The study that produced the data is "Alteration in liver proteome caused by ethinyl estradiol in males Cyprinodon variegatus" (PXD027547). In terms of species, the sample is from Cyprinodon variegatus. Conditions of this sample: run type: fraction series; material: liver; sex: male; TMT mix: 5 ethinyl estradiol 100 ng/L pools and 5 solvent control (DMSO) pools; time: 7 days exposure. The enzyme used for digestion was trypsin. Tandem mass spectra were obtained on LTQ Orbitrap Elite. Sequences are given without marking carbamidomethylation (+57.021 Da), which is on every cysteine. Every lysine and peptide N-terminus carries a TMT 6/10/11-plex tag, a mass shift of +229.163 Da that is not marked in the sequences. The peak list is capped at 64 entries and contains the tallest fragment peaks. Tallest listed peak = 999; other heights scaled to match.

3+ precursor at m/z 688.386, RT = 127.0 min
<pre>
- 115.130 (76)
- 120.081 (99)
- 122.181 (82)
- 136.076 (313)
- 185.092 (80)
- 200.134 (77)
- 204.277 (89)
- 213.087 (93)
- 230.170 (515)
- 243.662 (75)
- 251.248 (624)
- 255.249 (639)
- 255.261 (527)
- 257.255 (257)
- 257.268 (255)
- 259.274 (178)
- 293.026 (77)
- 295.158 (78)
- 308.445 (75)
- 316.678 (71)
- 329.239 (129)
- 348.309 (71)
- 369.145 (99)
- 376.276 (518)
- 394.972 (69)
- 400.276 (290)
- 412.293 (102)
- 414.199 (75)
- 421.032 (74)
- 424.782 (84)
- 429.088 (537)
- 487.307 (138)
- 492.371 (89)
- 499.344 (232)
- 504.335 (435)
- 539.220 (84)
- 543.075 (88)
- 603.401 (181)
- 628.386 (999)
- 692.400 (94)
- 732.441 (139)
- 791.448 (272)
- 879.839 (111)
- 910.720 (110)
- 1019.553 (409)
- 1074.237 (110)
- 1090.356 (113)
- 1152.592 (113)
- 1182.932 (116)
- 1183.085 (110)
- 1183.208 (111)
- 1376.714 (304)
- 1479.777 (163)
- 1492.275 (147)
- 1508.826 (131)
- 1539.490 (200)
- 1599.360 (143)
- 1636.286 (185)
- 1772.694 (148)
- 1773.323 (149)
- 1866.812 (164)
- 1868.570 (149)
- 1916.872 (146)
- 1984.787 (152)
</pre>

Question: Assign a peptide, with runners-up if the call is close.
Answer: VAVEYLDPSQEVQK 0.99

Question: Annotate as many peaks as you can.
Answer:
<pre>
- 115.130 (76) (none)
- 120.081 (99) (none)
- 122.181 (82) (none)
- 136.076 (313) (imm(Y))
- 185.092 (80) (none)
- 200.134 (77) (none)
- 204.277 (89) (none)
- 213.087 (93) (none)
- 230.170 (515) (whole tag)
- 243.662 (75) (none)
- 251.248 (624) (none)
- 255.249 (639) (none)
- 255.261 (527) (none)
- 257.255 (257) (none)
- 257.268 (255) (none)
- 259.274 (178) (none)
- 293.026 (77) (none)
- 295.158 (78) (none)
- 308.445 (75) (none)
- 316.678 (71) (none)
- 329.239 (129) (b1+)
- 348.309 (71) (none)
- 369.145 (99) (none)
- 376.276 (518) (y1+)
- 394.972 (69) (none)
- 400.276 (290) (b2+)
- 412.293 (102) (none)
- 414.199 (75) (none)
- 421.032 (74) (none)
- 424.782 (84) (none)
- 429.088 (537) (none)
- 487.307 (138) (y2-NH3+)
- 492.371 (89) (none)
- 499.344 (232) (b3+)
- 504.335 (435) (y2+)
- 539.220 (84) (none)
- 543.075 (88) (none)
- 603.401 (181) (y3+)
- 628.386 (999) (b4+)
- 692.400 (94) (none)
- 732.441 (139) (y4+)
- 791.448 (272) (b5+)
- 879.839 (111) (none)
- 910.720 (110) (none)
- 1019.553 (409) (b7+)
- 1074.237 (110) (none)
- 1090.356 (113) (none)
- 1152.592 (113) (none)
- 1182.932 (116) (none)
- 1183.085 (110) (none)
- 1183.208 (111) (none)
- 1376.714 (304) (none)
- 1479.777 (163) (none)
- 1492.275 (147) (none)
- 1508.826 (131) (none)
- 1539.490 (200) (none)
- 1599.360 (143) (none)
- 1636.286 (185) (none)
- 1772.694 (148) (none)
- 1773.323 (149) (none)
- 1866.812 (164) (none)
- 1868.570 (149) (none)
- 1916.872 (146) (none)
- 1984.787 (152) (none)
</pre>